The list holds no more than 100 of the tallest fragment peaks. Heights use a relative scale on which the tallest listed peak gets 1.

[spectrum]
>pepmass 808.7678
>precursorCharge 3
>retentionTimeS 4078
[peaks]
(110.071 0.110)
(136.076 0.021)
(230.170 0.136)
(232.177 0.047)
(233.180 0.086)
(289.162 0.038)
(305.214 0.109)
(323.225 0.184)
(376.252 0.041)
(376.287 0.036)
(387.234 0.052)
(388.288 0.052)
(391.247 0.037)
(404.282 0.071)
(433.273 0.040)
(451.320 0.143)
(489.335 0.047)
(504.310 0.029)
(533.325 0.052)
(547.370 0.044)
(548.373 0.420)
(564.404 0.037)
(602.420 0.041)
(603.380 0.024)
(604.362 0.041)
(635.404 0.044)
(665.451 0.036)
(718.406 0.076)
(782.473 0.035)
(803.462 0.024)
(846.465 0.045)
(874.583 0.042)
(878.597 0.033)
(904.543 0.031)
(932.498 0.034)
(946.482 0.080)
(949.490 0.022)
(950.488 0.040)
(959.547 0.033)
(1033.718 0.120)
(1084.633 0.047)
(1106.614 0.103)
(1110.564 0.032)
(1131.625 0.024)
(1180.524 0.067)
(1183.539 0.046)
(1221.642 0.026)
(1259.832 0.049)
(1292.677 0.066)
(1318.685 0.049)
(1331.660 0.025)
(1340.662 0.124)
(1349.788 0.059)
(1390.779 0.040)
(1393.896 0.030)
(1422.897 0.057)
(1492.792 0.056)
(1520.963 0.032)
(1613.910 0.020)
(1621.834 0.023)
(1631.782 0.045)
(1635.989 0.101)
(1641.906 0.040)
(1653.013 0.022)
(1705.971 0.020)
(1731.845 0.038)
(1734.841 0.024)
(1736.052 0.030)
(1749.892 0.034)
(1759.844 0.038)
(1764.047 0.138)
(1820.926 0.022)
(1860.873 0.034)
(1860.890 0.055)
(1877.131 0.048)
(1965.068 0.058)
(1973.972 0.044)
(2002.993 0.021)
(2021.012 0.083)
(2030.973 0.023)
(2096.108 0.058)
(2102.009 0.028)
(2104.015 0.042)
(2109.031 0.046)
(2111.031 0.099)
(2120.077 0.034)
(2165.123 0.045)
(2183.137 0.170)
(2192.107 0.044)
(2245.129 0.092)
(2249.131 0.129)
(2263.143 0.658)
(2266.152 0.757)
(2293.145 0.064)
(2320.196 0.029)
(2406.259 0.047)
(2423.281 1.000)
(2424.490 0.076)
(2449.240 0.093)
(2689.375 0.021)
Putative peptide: (+304.21)-VEAAQETVADYQQTIK(+304.21) with a sodium ion in place of a proton (+21.982 Da) (unlocalised)
Probability correct: 90%
Fragment ions: 136.08 = immonium Y; 305.21 = cleaved tag; 376.29 = a1; 404.28 = b1; 451.32 = y1; 533.33 = b2; 564.40 = y2; 604.36 = b3; 665.45 = y3; 803.46 = b5; 904.54 = y5-NH3; 932.50 = b6; 946.48 = y14++; 1084.63 = y6; 1221.64 = y7; 1292.68 = y8; 1340.66 = b10; 1492.79 = y10; 1621.83 = y11; 1631.78 = b12; 1731.85 = a13; 1749.89 = y12; 1759.84 = b13; 1820.93 = y13; 1860.89 = b14; 1973.97 = b15; 2002.99 = y15-H2O; 2021.01 = y15

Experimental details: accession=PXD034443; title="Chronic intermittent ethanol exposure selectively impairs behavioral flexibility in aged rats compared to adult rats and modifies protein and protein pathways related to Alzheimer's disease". Sample source (organism): Rattus norvegicus. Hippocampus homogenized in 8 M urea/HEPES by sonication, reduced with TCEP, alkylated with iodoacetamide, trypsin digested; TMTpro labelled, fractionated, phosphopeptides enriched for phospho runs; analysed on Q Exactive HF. The sample: material: hippocampus; time: aged (70 weeks old at start); tmt mix: ethanol gavage and water gavage rats; fraction: 19. Cleaved with trypsin. Analysis was carried out on Q Exactive HF.